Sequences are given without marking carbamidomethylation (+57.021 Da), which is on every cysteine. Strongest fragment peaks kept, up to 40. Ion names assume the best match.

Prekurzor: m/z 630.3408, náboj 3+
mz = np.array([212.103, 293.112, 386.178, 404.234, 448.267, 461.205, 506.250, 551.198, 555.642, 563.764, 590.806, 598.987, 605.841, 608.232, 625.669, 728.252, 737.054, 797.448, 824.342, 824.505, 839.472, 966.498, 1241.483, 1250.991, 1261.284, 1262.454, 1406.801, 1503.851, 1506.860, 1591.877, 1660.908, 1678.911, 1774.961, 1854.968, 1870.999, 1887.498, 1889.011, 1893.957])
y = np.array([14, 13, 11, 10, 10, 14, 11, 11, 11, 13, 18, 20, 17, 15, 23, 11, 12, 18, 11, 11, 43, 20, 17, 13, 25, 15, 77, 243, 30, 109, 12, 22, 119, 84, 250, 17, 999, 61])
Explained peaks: {"y7": 824.505, "y8++ +A": 448.267, "y11++ +VDT": 605.841, "y13 +PV": 1406.801, "y14 +P": 1503.851, "y16++ +SS": 839.472, "y17 +P": 1774.961, "b2 +NP": 212.103, "y7-NH3++": 404.234, "y16-NH3": 1660.908, "p": 1889.011}
Candidate sequences:
#1 NPSSPPVVDTAHGK(hib)VLGK (long shot)
Precursor neutral mass: 1888.001 Da

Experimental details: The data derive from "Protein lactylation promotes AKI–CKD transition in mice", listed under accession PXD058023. The biological material was derived from Mus musculus. Sample conditions: material: kidney. Cleavage enzyme: trypsin. These spectra were measured on timsTOF Pro. Multiply charged fragments may be listed at their singly charged m/z, since the data were charge-deconvoluted.